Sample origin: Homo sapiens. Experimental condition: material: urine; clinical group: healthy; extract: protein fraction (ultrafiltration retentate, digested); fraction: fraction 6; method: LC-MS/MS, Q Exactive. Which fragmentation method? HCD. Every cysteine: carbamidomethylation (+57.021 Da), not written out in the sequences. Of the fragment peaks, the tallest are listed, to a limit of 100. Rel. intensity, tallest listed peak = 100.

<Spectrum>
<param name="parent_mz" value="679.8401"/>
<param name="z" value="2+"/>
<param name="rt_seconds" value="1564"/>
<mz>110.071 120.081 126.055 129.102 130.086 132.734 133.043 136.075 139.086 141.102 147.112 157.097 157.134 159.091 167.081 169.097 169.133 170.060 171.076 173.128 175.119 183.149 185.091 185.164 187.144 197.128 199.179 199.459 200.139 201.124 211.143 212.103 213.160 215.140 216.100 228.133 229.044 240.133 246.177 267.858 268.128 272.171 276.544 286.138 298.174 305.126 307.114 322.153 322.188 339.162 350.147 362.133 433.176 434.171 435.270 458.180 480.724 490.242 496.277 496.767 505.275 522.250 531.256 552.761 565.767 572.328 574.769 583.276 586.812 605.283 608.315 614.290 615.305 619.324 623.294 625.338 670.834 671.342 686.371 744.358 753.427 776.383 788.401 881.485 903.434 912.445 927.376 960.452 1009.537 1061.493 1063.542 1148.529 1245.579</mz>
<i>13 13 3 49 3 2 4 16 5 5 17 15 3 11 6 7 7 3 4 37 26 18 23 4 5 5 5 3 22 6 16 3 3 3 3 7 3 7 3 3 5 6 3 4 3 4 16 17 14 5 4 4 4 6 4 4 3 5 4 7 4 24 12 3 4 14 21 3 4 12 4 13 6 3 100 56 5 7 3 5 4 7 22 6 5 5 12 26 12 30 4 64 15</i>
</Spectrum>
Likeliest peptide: IPSTGDSEHLFR
Posterior probability: 99%
Lower-ranked matches: -
Molecular formula: C59H91N17O20; Calculated mass: 1357.6626 Da; Precursor error: +2.2 ppm; Share of listed intensity explained: 51%; Backbone bonds with an ion: 10 of 11; From protein: Cadherin-related family member 2 (CDHR2, Q9BYE9); Residues: 167-178; Measured neutral mass: 1357.666 Da; Residues whose order the peaks leave open: S7-E8
Peaks accounted for:
175.119,y1
322.188,y2
435.270,y3
572.328,y4
788.401,y6
903.434,y7
960.452,y8
480.724,y8++
1061.493,y9
531.256,y9++
1148.529,y10
574.769,y10++
1245.579,y11
623.294,y11++
211.143,b2
298.174,b3
522.250,y9-H2O++
565.767,y10-H2O++
614.290,y11-H2O++
183.149,a2
670.834,prec-H2O++
157.097,PS-CO internal
167.081,PS-H2O internal
185.091,PS internal
268.128,PST-H2O internal
286.138,PST internal
110.071,immonium H
120.081,immonium F
671.342,prec-H2O++ iso1